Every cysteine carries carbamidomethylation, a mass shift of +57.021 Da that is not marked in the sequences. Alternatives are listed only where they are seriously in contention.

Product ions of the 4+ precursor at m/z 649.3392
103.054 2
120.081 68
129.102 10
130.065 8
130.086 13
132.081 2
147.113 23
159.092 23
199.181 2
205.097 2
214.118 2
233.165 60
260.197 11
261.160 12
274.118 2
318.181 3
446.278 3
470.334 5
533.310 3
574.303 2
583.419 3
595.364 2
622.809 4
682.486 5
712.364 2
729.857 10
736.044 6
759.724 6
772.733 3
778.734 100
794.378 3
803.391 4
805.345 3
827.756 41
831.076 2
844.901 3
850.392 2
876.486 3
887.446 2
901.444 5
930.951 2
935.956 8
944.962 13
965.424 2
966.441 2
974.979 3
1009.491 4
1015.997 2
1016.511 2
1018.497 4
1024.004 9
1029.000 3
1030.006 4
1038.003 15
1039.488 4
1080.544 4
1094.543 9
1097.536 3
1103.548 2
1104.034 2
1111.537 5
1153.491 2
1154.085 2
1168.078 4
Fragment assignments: F immonium = 120.081, y(1)-H2O+ = 129.102, y(1)-NH3+ = 130.086, y(1)+ = 147.113, W immonium = 159.092, internal FG = 205.097, a(2)+ = 233.165, y(2)+ = 260.197, b(2)+ = 261.160, internal SW = 274.118, b(3)+ = 318.181, y(3)+ = 446.278, y(4)+ = 533.310, y(17)+++ = 712.364, y(12)-NH3++ = 729.857, y(18)+++ = 736.044, y(19)+++ = 759.724, y(20)+++ = 778.734, y(13)-NH3++ = 803.391, y(21)+++ = 827.756, y(7)+ = 876.486, b(17)++ = 974.979, b(20)++ = 1168.078
Candidate sequences:
1. LFGAAEVQRFNRDVDETISWIK (0.99)
Theoretical neutral mass: 2593.3289 Da; Mass error: -0.5 ppm; Backbone bonds with an ion: 11 of 21; From protein: Spectrin alpha chain, non-erythrocytic 1 (SPTAN1, Q13813); Protein positions: 251-272; Precursor neutral mass: 2593.328 Da; Stretches of unproven order: E6-D15, E16-T17

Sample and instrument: The biological source of the sample is Homo sapiens. Conditions of this sample: method: Q Exactive, LC-MS/MS. Proteins were digested with trypsin. Fragmentation by HCD.